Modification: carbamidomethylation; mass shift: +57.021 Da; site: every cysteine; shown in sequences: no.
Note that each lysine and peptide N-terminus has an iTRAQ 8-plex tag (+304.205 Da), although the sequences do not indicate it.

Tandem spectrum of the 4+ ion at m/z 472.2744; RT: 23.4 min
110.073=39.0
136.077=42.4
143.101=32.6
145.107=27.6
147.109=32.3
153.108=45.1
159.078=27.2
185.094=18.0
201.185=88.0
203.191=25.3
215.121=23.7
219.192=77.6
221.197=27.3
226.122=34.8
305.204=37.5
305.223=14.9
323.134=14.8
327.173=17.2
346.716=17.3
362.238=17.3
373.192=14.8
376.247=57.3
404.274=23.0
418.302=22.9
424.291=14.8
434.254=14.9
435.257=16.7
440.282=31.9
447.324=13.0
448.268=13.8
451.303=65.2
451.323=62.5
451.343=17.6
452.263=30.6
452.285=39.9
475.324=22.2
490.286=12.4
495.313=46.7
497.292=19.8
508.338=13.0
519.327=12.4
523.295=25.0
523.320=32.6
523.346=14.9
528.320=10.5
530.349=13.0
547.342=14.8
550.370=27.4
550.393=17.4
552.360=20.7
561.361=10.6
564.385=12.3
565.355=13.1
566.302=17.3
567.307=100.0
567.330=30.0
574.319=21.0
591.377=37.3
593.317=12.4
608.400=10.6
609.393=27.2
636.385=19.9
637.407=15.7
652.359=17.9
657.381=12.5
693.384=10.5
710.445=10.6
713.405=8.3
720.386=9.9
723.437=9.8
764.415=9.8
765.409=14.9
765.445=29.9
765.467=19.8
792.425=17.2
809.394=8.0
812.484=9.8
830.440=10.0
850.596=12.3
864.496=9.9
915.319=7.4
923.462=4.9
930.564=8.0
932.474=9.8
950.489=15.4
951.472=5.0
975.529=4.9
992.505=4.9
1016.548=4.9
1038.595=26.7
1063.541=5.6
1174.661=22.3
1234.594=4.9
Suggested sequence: FDPQTGLLTGTK
Estimated probability: 0.99
Modified residues: only the fixed ones | Theoretical neutral mass: 1885.0770 Da | Residues whose order the peaks leave open: P3-Q4, T5-G6
Matched peaks: 305.204 (y3²⁺); 346.716 (y4-H2O²⁺); 424.291 (a1); 451.323 (y1); 452.285 (b1); 552.360 (y2); 567.307 (b2); 591.377 (y3-H2O); 609.393 (y3); 710.445 (y4); 792.425 (b4); 932.474 (b6-H2O); 950.489 (b6)

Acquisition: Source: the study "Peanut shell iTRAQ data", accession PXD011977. The sample was obtained from Arachis hypogaea. The sample: run type: fraction series; material: shell; extract: high-pH reversed-phase peptide fraction; itraq channels: mixed treatment conditions. Enzymatic digestion was performed using trypsin. Instrument | TripleTOF 5600.